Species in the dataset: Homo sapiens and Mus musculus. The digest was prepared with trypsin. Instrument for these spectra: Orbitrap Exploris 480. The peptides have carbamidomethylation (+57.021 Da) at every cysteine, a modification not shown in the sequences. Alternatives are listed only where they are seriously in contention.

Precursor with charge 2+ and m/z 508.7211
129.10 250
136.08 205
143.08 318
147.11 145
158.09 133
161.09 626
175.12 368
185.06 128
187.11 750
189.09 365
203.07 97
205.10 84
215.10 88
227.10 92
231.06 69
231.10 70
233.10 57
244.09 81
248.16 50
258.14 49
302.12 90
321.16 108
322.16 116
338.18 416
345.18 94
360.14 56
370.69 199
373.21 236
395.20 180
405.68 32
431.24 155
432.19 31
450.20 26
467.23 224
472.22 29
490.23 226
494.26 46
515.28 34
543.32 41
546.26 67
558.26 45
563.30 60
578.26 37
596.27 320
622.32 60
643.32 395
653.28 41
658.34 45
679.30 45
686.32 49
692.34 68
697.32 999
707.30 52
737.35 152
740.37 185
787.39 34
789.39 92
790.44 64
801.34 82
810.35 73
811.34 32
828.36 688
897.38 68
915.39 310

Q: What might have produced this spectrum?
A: TSMTEEYR 99%

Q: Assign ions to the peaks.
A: 175.12 (y1); 338.18 (y2); 467.23 (y3); 596.27 (y4); 697.32 (y5); 828.36 (y6); 915.39 (y7); 189.09 (b2); 158.09 (y1-NH3); 321.16 (y2-NH3); 450.20 (y3-NH3); 578.26 (y4-H2O); 679.30 (y5-H2O); 810.35 (y6-H2O); 405.68 (y6-H2O^2); 897.38 (y7-H2O); 302.12 (b3-H2O); 161.09 (a2); 205.10 (internal MT-CO); 231.10 (internal TE); 233.10 (internal MT); 360.14 (internal TEE); 136.08 (immonium Y)

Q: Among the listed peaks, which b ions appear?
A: b2.

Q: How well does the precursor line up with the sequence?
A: By calculation the m/z is 508.7213, which means an error of -0.4 ppm.